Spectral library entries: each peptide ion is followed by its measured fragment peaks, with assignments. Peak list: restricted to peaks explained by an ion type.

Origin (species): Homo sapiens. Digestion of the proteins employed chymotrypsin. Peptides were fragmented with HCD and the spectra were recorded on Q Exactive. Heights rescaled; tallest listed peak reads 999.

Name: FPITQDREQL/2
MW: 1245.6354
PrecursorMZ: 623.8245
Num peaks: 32
120.081 466 Imm-F
132.102 73 y(1)
183.149 260 internal-PI-CO
187.144 112 internal-IT-CO
197.129 103 internal-IT-H2O
211.144 168 internal-PI
215.139 107 internal-IT
216.098 61 internal-QD-CO
217.134 290 a(2)
242.150 124 y(2)-H2O
243.132 79 y(2)-NH3
244.093 120 internal-QD
245.128 323 b(2)
294.180 32 internal-PIT-H2O
312.191 42 internal-PIT
343.196 34 internal-ITQ
358.211 71 b(3)
459.261 30 b(4)
541.284 113 y(9)-H2O^2
545.306 99 y(4)
550.291 491 y(9)^2
558.277 54 b(9)^2
569.305 33 b(5)-H2O
614.821 53 p-H2O^2
660.328 119 y(5)
771.367 39 y(6)-NH3
788.391 198 y(6)
871.419 40 y(7)-H2O
872.417 62 y(7)-NH3
889.436 999 y(7)
1002.522 524 y(8)
1099.569 151 y(9)
Certainty: 99%